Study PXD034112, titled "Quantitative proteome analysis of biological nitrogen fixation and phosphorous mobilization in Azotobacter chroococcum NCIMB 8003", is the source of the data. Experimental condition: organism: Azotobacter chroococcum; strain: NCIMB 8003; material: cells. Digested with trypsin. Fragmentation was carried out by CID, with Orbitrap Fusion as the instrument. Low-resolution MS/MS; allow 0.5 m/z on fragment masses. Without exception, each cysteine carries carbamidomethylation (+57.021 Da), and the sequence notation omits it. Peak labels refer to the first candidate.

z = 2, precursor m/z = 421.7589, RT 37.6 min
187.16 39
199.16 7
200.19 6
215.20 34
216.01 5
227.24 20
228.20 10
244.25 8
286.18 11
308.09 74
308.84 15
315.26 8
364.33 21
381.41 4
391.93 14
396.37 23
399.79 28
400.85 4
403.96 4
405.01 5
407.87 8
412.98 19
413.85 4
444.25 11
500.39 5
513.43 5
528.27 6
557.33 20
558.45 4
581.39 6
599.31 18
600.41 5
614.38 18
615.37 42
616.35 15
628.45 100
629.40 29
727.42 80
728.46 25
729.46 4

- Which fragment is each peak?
  y2 +KP (244.25) | y3 +A (315.26) | y4 +E (444.25) | y5 +L (557.33) | y6 +A (628.45) | b2 +TL (215.20) | b3 +A (286.18) | b5 +LE (528.27) | b6 +A (599.31) | b7 +K (727.42) | b7(2+) (364.33) | y2-NH3 (227.24) | b4-H2O (381.41) | b6-H2O (581.39) | a2 (187.16) | a5 (500.39) | precursor-H2O(2+) (412.98) | y5 13C (558.45) | b6 13C (600.41) | y6 13C (629.40) | b7 13C (728.46)

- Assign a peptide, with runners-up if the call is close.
  TLALEAKP
Estimated probability: 0.99
Competing matches: none found

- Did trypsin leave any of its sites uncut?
  No missed cleavages.

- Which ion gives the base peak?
  The ion observed at m/z 628.45 is y6. It represents the last 6 residues (ALEAKP), charge 1+.

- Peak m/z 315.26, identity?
  Assignment for m/z 315.26: y3, i.e. the last 3 residues (AKP), charge 1+.

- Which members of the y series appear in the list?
  y2, y3, y4, y5 and y6.